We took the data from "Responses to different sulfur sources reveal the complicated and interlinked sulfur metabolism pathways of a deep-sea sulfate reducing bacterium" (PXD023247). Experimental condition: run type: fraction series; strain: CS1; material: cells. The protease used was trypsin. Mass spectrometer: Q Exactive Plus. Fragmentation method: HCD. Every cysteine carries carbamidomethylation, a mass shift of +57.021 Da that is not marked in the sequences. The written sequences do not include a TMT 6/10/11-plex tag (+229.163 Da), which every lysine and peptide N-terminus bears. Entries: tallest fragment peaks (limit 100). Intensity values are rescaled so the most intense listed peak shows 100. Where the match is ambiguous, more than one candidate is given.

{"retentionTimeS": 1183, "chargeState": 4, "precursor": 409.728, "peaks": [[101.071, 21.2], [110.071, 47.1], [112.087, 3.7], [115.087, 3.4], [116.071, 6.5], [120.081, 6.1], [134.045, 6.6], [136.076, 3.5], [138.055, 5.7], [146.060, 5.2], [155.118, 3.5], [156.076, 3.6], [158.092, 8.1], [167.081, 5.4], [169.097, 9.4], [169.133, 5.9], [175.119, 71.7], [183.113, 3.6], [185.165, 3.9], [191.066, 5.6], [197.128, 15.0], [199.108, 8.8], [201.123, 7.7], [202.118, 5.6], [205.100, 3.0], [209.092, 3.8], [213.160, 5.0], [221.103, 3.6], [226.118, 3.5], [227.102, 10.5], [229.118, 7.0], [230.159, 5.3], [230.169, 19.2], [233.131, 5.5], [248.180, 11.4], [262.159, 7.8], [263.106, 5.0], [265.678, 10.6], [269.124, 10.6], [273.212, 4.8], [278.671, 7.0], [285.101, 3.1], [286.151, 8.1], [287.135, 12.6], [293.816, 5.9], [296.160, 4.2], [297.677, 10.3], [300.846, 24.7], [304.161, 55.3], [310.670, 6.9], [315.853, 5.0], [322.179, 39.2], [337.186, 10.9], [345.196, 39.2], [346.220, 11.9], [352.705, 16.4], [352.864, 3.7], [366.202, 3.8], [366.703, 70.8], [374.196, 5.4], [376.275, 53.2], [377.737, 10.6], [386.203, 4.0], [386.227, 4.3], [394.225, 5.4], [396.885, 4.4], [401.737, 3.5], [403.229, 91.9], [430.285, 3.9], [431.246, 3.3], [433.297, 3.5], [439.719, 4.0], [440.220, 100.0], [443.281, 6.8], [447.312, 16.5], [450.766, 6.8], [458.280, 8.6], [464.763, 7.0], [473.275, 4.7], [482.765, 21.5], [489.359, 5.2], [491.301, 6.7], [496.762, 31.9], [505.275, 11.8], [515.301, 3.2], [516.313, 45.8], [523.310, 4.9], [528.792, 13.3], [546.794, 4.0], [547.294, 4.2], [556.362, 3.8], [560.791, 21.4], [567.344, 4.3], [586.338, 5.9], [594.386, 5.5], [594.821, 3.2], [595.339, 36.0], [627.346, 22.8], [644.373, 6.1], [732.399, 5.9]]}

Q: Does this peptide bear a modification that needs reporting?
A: Yes, namely oxidation on M5.

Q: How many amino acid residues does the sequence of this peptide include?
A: 11 residues in total.

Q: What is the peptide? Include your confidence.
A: DIHHM(ox)IQIVER, almost certain, 99%

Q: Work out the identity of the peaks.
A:
- Imm-Q, 101.071
- Imm-H, 110.071
- Imm-R-NH3, 112.087
- y1-NH3, 158.092
- y1, 175.119
- IV-CO internal, 185.165
- VE-CO internal, 201.123
- y3²⁺, 202.118
- IV internal, 213.160
- VE internal, 229.118
- whole tag, 230.169
- HM(ox) internal, 285.101
- y2-H2O, 286.151
- y2-NH3, 287.135
- b5³⁺, 293.816
- y2, 304.161
- b1, 345.196
- b4²⁺, 366.703
- b7³⁺, 374.196
- y3-NH3, 386.203
- y3, 403.229
- a2, 430.285
- b5²⁺, 440.220
- b2, 458.280
- b6²⁺, 496.762
- y4, 516.313
- b7²⁺, 560.791
- a3, 567.344
- b3, 595.339
- y5-NH3, 627.346
- y5, 644.373
- b4, 732.399